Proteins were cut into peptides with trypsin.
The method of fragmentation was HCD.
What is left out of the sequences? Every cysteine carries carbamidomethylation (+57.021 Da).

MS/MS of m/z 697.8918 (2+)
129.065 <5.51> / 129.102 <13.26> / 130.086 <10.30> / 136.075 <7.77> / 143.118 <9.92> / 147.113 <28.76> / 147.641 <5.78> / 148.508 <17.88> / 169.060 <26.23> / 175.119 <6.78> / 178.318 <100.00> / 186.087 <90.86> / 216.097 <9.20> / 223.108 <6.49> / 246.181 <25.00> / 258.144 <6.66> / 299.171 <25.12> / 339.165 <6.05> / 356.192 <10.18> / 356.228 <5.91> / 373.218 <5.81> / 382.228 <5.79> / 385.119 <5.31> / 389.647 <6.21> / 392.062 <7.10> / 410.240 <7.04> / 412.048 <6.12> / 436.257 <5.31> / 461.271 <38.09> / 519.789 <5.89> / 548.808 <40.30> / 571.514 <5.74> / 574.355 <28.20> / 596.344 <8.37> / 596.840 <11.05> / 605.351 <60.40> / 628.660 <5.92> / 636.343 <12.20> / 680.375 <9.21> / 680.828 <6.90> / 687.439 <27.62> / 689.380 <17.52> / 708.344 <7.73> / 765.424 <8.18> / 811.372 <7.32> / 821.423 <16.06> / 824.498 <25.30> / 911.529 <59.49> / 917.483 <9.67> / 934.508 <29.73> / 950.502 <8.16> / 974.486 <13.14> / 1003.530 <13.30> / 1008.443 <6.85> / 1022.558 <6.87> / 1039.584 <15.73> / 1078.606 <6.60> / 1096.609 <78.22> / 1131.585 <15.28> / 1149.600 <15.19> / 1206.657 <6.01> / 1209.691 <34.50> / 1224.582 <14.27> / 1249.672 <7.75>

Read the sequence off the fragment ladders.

At charge 2+, a precursor m/z of 697.8918 gives a neutral mass of 1393.769 Da.

y series, read from the C-terminus, starting from water plus a proton (19.018):
y1 147.113: +128.095 = K
y2 246.181: +99.068 = V
y4 461.271: +215.090 = possibly N + T, or Q + S
y5 574.355: +113.084 = L/I
y6 687.439: +113.084 = L/I
y7 824.498: +137.059 = H
y8 911.529: +87.031 = S
y9 1039.584: +128.055 = Q
y10 1096.609: +57.025 = G
y11 1209.691: +113.082 = L/I
Step from the final y ion to the whole peptide (MH+): 185.09 = possibly A + N, or G + Q

From a start of one proton (1.007), the b ions read from the N-terminal end:
b2 186.087: +185.080 = possibly A + N, or G + Q
b3 299.171: +113.084 = L/I
b4 356.192: +57.021 = G
b? 708.344: +352.152 = a gap that this step does not resolve
b? 821.423: +113.079 = L/I
b? 934.508: +113.085 = L/I
b? 1149.600: +215.092 = possibly N + T, or Q + S
Subtract the last b ion from the whole peptide (MH+, less water): 227.17 = possibly K + V

Sequence with mass gaps: [185.080]LGQSHLL[215.092]VK. Each L may be isoleucine.

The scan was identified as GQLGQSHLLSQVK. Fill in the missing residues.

Gap 185.080 -> GQ (185.080)
Gap 215.092 -> SQ (215.091)
Peptide mass: 1393.768 Da (calculated).

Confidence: confident, 99%
Peak assignments: 129.10 = y1-H2O+; 130.09 = y1-NH3+; 147.11 = y1+; 169.06 = b2-NH3+; 186.09 = b2+; 216.10 = int. QS; 246.18 = y2+; 299.17 = b3+; 339.17 = b4-NH3+; 356.19 = b4+; 356.23 = y3-H2O+; 461.27 = y4+; 548.81 = y10++; 574.36 = y5+; 596.34 = y11-H2O++; 596.84 = y11-NH3++; 605.35 = y11++; 687.44 = y6+; 689.38 = p-NH3++; 708.34 = b7+; 821.42 = b8+; 824.50 = y7+; 911.53 = y8+; 917.48 = b9-NH3+; 934.51 = b9+; 1003.53 = b10-H2O+; 1022.56 = y9-NH3+; 1039.58 = y9+; 1078.61 = y10-H2O+; 1096.61 = y10+; 1131.59 = b11-H2O+; 1149.60 = b11+; 1209.69 = y11+